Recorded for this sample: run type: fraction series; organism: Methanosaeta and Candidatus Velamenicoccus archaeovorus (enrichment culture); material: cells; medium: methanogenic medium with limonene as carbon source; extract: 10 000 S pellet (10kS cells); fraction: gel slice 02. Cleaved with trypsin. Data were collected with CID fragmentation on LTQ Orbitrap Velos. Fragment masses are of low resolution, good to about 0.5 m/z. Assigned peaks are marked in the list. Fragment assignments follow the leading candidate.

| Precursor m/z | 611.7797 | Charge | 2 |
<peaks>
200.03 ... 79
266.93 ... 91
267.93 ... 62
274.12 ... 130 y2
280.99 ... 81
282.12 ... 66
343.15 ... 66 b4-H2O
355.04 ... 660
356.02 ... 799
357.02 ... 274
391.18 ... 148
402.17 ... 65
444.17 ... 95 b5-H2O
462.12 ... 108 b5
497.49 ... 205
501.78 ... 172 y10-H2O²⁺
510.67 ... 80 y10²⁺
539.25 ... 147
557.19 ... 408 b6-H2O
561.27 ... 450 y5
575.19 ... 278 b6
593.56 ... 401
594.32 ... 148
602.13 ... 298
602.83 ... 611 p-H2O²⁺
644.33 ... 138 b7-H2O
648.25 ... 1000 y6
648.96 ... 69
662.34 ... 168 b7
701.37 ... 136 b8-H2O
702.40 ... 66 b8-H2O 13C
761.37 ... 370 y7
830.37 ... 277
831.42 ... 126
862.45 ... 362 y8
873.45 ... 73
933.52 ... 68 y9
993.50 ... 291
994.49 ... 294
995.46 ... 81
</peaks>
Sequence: DSSATISGDDVR
How sure: 0.99
PTMs: none
Elemental formula: C47H79N15O23
Monoisotopic mass: 1221.5473 Da
Mass error: -2.0 ppm
Intensity explained: 50%
Bonds covered: 7 of 11
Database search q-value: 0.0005
Precursor neutral mass: 1221.545 Da
Residues the ladder does not order: D1-S2, G8-D10, V11-R12